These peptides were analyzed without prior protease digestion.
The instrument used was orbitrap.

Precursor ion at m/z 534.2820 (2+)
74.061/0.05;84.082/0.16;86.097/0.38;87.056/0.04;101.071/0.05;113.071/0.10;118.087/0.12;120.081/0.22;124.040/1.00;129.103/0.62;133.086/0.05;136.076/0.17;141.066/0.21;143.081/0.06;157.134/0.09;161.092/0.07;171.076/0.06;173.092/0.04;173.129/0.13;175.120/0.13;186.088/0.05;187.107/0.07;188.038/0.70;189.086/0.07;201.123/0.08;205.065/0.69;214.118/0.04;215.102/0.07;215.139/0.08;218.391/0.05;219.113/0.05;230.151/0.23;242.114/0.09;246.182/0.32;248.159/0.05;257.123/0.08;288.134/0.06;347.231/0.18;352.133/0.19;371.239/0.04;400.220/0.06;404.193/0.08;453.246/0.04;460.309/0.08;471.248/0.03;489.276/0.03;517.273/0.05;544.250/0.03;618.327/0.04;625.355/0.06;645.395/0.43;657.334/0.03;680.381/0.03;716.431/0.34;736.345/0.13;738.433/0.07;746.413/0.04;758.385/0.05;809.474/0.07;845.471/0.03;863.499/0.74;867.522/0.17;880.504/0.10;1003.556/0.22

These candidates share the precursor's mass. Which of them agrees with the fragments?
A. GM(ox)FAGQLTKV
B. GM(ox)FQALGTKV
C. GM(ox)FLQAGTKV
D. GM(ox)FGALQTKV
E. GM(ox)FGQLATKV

The answer is A. b and y ions that find a matching peak: 9 for A, 7 for B, 7 for C, 7 for D and 7 for E.

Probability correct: 0.99
Marked peaks: y8 = 863.499; b2 = 205.065; y6 = 645.395; Imm-L/I = 86.097; y7 = 716.431; y2 = 246.182; Imm-F = 120.081; b2-CH4SO = 141.066; b3 = 352.133; y3 = 347.231; Imm-K-NH3 = 84.082; y1 = 118.087; int. AGQ = 257.123; int. FAGQ = 404.193; y4 = 460.309; b3-CH4SO = 288.134; int. GQLT = 400.220; Imm-Q = 101.071; Imm-T = 74.061; b8-CH4SO = 758.385; b7-CH4SO = 657.334; b6-CH4SO = 544.250